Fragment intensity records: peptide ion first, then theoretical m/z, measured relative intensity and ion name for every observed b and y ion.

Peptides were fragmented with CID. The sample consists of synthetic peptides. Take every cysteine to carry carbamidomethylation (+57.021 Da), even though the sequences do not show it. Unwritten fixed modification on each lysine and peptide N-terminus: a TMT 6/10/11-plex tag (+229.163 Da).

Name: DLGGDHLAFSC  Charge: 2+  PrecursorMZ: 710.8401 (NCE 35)
266.081	60	y2
345.197	30	b1
413.149	450	y3
469.251	420	b7²⁺
484.186	40	y4
504.769	999	b8²⁺
572.324	10	b4
578.303	310	b9²⁺
597.270	30	y5
621.819	230	b10²⁺
687.351	190	b5
734.329	40	y6
824.410	170	b6
937.494	200	b7
1008.531	200	b8
1076.483	20	y10
1155.600	40	b9

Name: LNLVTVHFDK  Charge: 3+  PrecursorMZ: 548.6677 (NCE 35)
343.254	20	b1
376.276	460	y1
388.219	500	y4²⁺
437.753	70	y5²⁺
457.297	40	b2
488.277	80	y6²⁺
491.303	529	y2
503.816	400	b7²⁺
537.811	20	y7²⁺
570.381	140	b3
577.350	170	b8²⁺
634.864	120	b9²⁺
638.371	999	y3
651.374	20	y9²⁺
669.450	130	b4
770.497	260	b5
775.430	260	y4
869.566	509	b6
874.498	30	y5
975.546	30	y6

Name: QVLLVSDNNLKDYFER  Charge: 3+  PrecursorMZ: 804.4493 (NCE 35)
358.229	150	b1
451.230	20	y3
457.297	150	b2
543.793	10	y6²⁺
570.381	180	b3
600.335	30	y7²⁺
614.293	649	y4
657.356	120	y8²⁺
683.465	250	b4
714.378	999	y9²⁺
729.320	60	y5
771.891	50	y10²⁺
782.534	210	b5
815.407	70	y11²⁺
842.014	110	b11²⁺
864.941	130	y12²⁺
869.566	50	b6
899.527	919	b12²⁺
921.483	150	y13²⁺
978.025	260	y14²⁺
981.059	70	b13²⁺
984.593	390	b7
1027.560	250	y15²⁺
1054.593	60	b14²⁺
1086.578	30	y6
1098.636	20	b8
1119.115	360	b15²⁺
1199.662	10	y7
1212.679	20	b9
1325.763	10	b10
1427.748	20	y9
1542.775	10	y10
1629.807	20	y11

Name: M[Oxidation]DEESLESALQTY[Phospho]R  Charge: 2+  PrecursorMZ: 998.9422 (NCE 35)
377.206	30	b1
418.149	20	y2
492.233	90	b2
519.196	50	y3
621.275	40	b3
647.255	30	y4
750.318	80	b4
760.339	80	y5
810.843	20	y13²⁺
831.376	60	y6
837.350	40	b5
918.408	999	y7
950.434	679	b6
1047.451	40	y8
1079.476	100	b7
1160.535	40	y9
1166.508	40	b8
1237.546	50	b9
1247.567	130	y10
1350.630	70	b10
1376.609	30	y11
1478.688	50	b11
1505.652	110	y12
1579.736	10	b12
1620.679	80	y13
1822.766	30	b13

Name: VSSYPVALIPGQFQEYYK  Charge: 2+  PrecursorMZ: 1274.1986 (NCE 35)
376.276	20	y1
416.271	10	b2
503.303	50	b3
539.339	30	y2
666.366	190	b4
702.402	40	y3
763.419	20	b5
831.445	20	y4
862.487	90	b6
933.524	140	b7
959.504	20	y5
1046.608	280	b8
1106.572	40	y6
1159.692	589	b9
1234.631	10	y7
1256.745	30	b10
1291.652	20	y8
1388.705	999	y9
1441.825	20	b12
1501.789	170	y10
1614.873	70	y11
1685.910	90	y12
1716.952	10	b14
1784.978	10	y13
1845.995	10	b15
1882.031	190	y14